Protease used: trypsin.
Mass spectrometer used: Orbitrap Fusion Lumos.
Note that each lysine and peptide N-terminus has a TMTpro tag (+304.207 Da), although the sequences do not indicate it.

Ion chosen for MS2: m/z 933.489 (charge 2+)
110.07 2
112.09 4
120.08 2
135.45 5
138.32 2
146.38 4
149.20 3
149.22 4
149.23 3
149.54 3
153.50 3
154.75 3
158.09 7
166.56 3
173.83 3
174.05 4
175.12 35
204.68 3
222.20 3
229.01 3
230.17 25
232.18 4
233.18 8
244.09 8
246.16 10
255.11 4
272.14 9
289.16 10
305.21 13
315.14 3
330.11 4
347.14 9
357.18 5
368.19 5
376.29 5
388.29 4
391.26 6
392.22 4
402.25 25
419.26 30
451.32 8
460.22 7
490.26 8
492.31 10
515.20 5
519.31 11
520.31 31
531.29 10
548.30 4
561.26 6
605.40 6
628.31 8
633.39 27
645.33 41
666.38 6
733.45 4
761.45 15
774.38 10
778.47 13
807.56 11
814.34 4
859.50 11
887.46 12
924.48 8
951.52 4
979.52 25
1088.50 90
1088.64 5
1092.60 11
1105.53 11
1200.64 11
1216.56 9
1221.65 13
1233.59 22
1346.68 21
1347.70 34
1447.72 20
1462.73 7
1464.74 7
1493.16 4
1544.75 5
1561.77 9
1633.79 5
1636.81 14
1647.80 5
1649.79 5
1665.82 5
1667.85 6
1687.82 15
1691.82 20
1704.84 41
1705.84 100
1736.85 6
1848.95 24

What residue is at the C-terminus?
R = arginine.

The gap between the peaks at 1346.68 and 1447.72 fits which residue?
Subtraction gives 101.04, which matches the residue mass of threonine (T) (101.05).

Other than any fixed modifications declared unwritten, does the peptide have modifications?
Yes. Modification entry: dioxidation on W5.

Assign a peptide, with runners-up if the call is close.
NTIQW(diox)LENELNR
Probability: 90%
Close rivals: none

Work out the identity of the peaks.
imm(R-NH3): 112.09
y(1)-NH3: 158.09
y(1): 175.12
int. EN: 244.09
y(2)-NH3: 272.14
y(2): 289.16
cleaved tag: 305.21
int. QW(diox): 347.14
int. LEN: 357.18
a(1): 391.26
y(3): 402.25
b(1): 419.26
int. IQW(diox): 460.22
a(2): 492.31
b(2): 520.31
y(4): 531.29
int. TIQW(diox): 561.26
a(3): 605.40
y(5)-NH3: 628.31
b(3): 633.39
y(5): 645.33
a(4): 733.45
b(4): 761.45
y(6): 774.38
y(7): 887.46
precursor-H2O++: 924.48
a(5): 951.52
b(5): 979.52
y(8)-NH3: 1088.50
b(6): 1092.60
y(8): 1105.53
y(9)-NH3: 1216.56
b(7): 1221.65
y(9): 1233.59
y(10): 1346.68
y(11): 1447.72
b(9): 1464.74

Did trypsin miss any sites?
The peptide contains none.